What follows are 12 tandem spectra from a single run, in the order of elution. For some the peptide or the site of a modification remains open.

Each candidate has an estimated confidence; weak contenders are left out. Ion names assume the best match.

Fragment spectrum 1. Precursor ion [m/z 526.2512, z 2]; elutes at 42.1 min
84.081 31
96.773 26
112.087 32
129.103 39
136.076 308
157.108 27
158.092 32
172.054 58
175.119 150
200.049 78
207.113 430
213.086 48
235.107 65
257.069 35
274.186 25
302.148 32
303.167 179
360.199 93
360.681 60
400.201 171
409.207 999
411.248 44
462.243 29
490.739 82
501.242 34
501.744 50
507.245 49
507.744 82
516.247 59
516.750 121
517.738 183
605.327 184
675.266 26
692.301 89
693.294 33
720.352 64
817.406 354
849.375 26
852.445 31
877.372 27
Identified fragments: nothing assigned
Proposed sequence: no reliable match

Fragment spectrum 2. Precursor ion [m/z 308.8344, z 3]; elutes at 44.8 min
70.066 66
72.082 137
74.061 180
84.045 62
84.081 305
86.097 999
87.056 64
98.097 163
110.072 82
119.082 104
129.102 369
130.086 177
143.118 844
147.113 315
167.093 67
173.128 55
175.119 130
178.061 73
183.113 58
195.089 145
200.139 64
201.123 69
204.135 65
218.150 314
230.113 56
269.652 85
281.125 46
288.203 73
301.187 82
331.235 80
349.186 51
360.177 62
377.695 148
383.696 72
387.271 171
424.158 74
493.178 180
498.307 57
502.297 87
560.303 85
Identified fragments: y1 +K 147.113, y1²⁺ 74.061, y2 +A 218.150, y3 +L 331.235, y5 +ND 560.303, y6²⁺ +H 349.186, y7²⁺ +G 377.695, y1-H2O 129.102, y1-NH3 130.086, y2-NH3 201.123, a1 143.118, a2 200.139, int. GH-CO 167.093, int. GH 195.089, int. GHND 424.158, imm K-NH3 84.081, imm L/I 86.097, imm N 87.056, imm H 110.072
Proposed sequence: [Carbamidomethyl]-LGHNDLAK
ID confidence: very likely, 85%
Theoretical neutral mass: 923.4825 Da

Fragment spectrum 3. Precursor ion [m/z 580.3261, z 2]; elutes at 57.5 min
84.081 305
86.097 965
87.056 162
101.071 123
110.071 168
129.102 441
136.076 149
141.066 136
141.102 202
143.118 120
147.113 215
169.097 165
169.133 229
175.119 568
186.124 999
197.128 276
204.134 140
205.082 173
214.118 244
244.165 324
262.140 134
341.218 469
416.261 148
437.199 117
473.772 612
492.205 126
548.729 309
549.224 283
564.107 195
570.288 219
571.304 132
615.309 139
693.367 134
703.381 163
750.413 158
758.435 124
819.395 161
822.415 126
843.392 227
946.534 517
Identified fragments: y1 +K 147.113, y2 +P 244.165, y6 750.413, y8 +PV 946.534, y8²⁺ 473.772, b2 +NV 214.118, y1-H2O 129.102, a1 87.056, a2 186.124, int. PVNTYK 703.381, imm K-NH3 84.081, imm Y 136.076
Proposed sequence: NVPVNTYKPK
ID confidence: likely, 70%

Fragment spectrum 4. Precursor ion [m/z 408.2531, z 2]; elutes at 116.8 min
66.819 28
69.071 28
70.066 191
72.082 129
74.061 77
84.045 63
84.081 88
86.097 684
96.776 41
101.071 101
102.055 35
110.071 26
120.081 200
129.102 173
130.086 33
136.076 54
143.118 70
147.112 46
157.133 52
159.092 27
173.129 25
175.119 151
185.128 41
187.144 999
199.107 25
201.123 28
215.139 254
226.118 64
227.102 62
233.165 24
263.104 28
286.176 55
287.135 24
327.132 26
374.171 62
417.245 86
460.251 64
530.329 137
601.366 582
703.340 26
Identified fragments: nothing assigned
Proposed sequence: no confident match

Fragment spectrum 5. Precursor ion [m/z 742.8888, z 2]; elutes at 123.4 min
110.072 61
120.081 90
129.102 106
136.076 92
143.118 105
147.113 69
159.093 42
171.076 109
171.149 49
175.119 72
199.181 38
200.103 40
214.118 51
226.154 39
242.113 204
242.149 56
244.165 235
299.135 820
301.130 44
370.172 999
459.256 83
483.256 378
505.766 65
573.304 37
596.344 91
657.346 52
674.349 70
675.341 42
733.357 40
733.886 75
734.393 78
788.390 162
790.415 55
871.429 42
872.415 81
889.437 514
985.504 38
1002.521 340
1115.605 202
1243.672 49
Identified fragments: y1 +K 147.113, y2 +P 244.165, y4 +SQ 459.256, y5 +N 573.304, y6 +T 674.349, y7 +N 788.390, y8 +T 889.437, y9 +I 1002.521, y10 +L 1115.605, y12 +GA 1243.672, b2 +[Formyl]-AA 171.076, b3 +A 242.113, b4 +G 299.135, b5 +A 370.172, b6 +L 483.256, b7 +I 596.344, y1-H2O 129.102, y2-H2O 226.154, y8-H2O 871.429, y8-NH3 872.415, a3 214.118, parent-H2O²⁺ 733.886, int. AAG 200.103, int. GAL 242.149, parent-H2O²⁺ M+1 734.393
Proposed sequence: [Formyl]-AAAGALITNTNSQPK
ID confidence: very likely, 90%
Theoretical neutral mass: 1483.7631 Da

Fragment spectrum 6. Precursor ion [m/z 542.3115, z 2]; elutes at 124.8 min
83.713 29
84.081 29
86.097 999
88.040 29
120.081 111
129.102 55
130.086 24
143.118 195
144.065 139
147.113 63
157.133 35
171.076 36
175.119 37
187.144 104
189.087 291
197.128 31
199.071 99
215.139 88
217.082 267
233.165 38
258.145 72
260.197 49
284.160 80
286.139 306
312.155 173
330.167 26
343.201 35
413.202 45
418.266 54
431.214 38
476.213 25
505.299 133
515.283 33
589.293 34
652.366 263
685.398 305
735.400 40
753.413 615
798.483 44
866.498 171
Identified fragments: y1 +R 175.119, y7 685.398, y7²⁺ 343.201, y8 +I 798.483, b2 +[Carbamidomethyl]-LD 286.139, a1 143.118, a2 258.145, imm L/I 86.097, imm D 88.040
Proposed sequence: [Carbamidomethyl]-LDIPAGTAIR
ID confidence: long shot, 30%
Other contenders: LD[Carbamidomethyl]IPAGTAIR - long shot, 5%

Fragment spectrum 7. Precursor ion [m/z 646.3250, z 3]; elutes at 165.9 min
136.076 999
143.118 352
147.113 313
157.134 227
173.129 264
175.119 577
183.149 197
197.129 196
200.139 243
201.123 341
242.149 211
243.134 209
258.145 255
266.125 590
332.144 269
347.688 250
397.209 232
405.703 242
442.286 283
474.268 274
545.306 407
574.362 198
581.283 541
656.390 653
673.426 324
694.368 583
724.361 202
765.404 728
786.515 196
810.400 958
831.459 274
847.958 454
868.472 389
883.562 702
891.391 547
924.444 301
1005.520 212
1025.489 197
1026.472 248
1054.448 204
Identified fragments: y1 +K 147.113, y3 +SY 397.209, y7 810.400, y7²⁺ 405.703, y8 +N 924.444, y9 +T 1025.489, b2 +H[Carbamidomethyl]A 266.125, b5 +PAF 581.283, b6 +L 694.368, b6²⁺ 347.688, b7 +A 765.404, imm Y 136.076
Proposed sequence: H[Carbamidomethyl]APAFLAFTNPTTNSYK
ID confidence: toss-up, 45%
Other contenders: [Carbamidomethyl]-HAPAFLAFTNPTTNSYK - long shot, 30%

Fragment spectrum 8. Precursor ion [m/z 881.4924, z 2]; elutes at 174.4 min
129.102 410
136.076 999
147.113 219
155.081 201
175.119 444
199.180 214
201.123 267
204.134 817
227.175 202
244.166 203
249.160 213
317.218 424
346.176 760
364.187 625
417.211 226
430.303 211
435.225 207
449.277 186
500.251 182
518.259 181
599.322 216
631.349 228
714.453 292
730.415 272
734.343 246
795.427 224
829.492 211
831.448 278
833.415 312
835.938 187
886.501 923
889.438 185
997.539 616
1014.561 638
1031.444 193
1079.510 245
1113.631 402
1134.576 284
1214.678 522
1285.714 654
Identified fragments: y1 +K 147.113, y2 +G 204.134, y3 +I 317.218, y4 +L 430.303, y7 +GNL 714.453, y9 +GN[Deamidated] 886.501, y10 +Q 1014.561, y11 +V 1113.631, y12 +T 1214.678, y13 +A 1285.714, b2 +LS 201.123, b3 +Y 364.187, y1-H2O 129.102, y10-NH3 997.539, y12-NH3²⁺ 599.322, b3-H2O 346.176, b6-H2O 631.349, b7-H2O 730.415, int. LL-CO 199.180, int. LL 227.175, int. SYIA 435.225, imm Y 136.076
Proposed sequence: LSYIATVQGN[Deamidated]GNLLIGK
ID confidence: near certain, 98%
Theoretical neutral mass: 1760.9673 Da

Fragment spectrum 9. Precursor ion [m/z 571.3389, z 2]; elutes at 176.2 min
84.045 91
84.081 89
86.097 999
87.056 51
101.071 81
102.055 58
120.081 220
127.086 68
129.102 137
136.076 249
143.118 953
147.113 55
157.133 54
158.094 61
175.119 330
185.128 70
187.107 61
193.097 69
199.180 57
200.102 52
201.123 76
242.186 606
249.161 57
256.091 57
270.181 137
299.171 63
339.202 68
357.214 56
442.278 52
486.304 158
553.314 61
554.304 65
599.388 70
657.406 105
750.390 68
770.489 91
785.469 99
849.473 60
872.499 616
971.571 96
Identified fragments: y1 +R 175.119, y4 +PLT 486.304, y5 +I 599.388, y6 +W 785.469, y7 +S 872.499, y8 +V 971.571, b2 +[Carbamidomethyl]-IV 270.181, b3 +S 357.214, y1-NH3 158.094, b3-H2O 339.202, a1 143.118, a2 242.186, int. VS 187.107, imm L/I 86.097
Proposed sequence: [Carbamidomethyl]-IVSWIPLTR
ID confidence: likely, 80%

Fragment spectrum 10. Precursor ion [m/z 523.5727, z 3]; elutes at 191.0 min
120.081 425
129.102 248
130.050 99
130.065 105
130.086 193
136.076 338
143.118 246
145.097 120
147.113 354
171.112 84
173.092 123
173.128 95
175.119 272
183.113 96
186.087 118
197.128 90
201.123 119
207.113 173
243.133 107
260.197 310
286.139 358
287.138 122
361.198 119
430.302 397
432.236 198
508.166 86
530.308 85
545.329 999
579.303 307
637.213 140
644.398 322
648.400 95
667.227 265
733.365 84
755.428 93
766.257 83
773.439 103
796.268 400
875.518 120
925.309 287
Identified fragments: y1 +K 147.113, y2 +I 260.197, y4 +GL 430.302, y5 +D 545.329, y6 +V 644.398, y7 +E 773.439, b2 +AN 186.087, b6 667.227, b7 +E 796.268, b8 +E 925.309, y1-H2O 129.102, y1-NH3 130.086, y7-H2O 755.428, int. GL-CO 143.118, int. GL 171.112, int. SI-CO 173.128, int. SI-H2O 183.113, int. SI 201.123, int. DGL 286.139
Proposed sequence: ANVSIEEEVDGLIK with an iron(III) ion in place of three protons (+52.911 Da); the site is not settled
ID confidence: very likely, 90%

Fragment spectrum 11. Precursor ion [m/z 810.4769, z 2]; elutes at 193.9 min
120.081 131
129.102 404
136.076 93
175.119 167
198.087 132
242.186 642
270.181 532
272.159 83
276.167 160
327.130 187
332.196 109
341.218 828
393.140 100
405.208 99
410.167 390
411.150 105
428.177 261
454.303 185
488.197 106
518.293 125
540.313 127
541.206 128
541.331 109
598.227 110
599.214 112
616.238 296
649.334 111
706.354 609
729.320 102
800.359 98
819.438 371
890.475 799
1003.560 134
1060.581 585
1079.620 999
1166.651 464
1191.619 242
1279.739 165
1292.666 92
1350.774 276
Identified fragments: y1 +R 175.119, y10 1079.620, y10²⁺ 540.313, y11 +S 1166.651, y12 +L 1279.739, y13 +A 1350.774, b2 +[Carbamidomethyl]-VL 270.181, b3 +A 341.218, b4 +L 454.303, b5 +S 541.331, a1 129.102, a2 242.186, int. ALS 272.159
Proposed sequence: [Carbamidomethyl]-VLALSPGPLALQLDR
ID confidence: long shot, 35%

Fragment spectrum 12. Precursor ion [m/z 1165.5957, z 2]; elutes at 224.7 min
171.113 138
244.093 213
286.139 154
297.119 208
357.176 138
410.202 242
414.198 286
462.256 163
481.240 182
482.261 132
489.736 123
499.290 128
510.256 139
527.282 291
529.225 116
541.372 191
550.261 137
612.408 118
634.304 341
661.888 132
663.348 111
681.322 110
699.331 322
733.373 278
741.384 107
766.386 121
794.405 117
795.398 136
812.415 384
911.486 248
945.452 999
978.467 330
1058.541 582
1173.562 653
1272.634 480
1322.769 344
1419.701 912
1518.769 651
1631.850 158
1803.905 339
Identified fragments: y4 462.256, y6 +GD 634.304, y7 +V 733.373, y9 +PD 945.452, y11 +DL 1173.562, y13 +FV 1419.701, y14 +V 1518.769, y15 +I 1631.850, y17 +GD 1803.905, b2 +AV 171.113, b3 +D 286.139, b4 +Q 414.198, b5 +L 527.282, b7 +GD 699.331, b8 +I 812.415, b9 +V 911.486, b5-NH3 510.256, b7-H2O 681.322, b8-H2O 794.405, a5 499.290, int. DQ 244.093, int. DQL 357.176
Proposed sequence: AVDQLGDIVFVDLPDVGDSLDK
ID confidence: near certain, 99%
Theoretical neutral mass: 2329.1689 Da
Specificity: one end was not made by the enzyme

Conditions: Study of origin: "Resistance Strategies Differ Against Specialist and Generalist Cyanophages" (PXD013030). Recorded for this sample: organism: Synechococcus; treatment: cyanophage infection. Digestion enzyme: trypsin. Instrument: Q Exactive (fragmentation by HCD).